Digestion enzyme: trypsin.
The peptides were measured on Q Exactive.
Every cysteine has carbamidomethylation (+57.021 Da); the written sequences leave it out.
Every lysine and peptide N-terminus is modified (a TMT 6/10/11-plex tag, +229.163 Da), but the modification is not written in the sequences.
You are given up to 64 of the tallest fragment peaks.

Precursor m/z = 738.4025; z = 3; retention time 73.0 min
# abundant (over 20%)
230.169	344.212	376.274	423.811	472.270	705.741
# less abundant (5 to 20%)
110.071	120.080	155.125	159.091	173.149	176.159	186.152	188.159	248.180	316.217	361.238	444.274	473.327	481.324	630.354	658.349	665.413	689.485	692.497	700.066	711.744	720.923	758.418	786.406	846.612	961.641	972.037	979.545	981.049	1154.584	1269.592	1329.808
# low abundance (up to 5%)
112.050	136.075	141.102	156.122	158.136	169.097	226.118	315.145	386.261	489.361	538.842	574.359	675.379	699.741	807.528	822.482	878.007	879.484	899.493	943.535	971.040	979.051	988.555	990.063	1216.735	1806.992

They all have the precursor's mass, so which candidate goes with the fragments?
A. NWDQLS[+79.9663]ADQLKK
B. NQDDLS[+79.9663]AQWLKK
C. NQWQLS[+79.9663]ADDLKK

The answer is C, NQWQLS[+79.9663]ADDLKK. How many b and y ions match? 5 for A, 5 for B and 12 for C.

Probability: 99%
Peak assignments: 376.274 = y1, 846.612 = y3, 423.811 = y3^2, 961.641 = y4, 481.324 = y4^2, 538.842 = y5^2, 574.359 = y6^2, 344.212 = b1, 472.270 = b2, 658.349 = b3, 786.406 = b4, 899.493 = b5, 1216.735 = y7-H3PO4, 1329.808 = y8-H3PO4, 665.413 = y8-H3PO4^2, 822.482 = y10-H3PO4^2, 1154.584 = b8-H3PO4, 1269.592 = b9-H3PO4, 316.217 = a1, 444.274 = a2, 630.354 = a3, 705.741 = precursor-H3PO4^3, 315.145 = int. QW, 159.091 = W immonium, 230.169 = whole tag